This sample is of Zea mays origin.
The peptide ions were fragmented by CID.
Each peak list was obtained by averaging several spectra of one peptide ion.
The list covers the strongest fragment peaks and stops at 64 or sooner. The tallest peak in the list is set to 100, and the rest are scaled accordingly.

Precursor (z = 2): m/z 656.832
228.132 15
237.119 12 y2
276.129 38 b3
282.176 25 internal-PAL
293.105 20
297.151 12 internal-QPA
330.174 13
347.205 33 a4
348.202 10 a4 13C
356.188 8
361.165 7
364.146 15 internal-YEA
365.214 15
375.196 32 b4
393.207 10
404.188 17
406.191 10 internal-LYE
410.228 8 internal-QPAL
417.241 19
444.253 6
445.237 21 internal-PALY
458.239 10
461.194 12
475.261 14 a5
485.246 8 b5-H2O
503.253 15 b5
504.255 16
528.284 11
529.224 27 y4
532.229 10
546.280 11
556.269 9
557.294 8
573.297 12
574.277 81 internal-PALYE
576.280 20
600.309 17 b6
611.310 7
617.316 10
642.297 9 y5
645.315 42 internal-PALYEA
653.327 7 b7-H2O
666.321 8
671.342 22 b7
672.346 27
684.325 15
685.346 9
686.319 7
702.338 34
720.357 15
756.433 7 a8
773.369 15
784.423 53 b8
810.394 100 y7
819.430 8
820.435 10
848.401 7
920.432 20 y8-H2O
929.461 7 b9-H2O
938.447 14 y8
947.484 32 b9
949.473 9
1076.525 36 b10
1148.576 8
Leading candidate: GAFVQPALYEAF, 99%
Chemical formula: C64H89N13O17 | Monoisotopic mass: 1311.6499 Da | Bond coverage: 8 of 11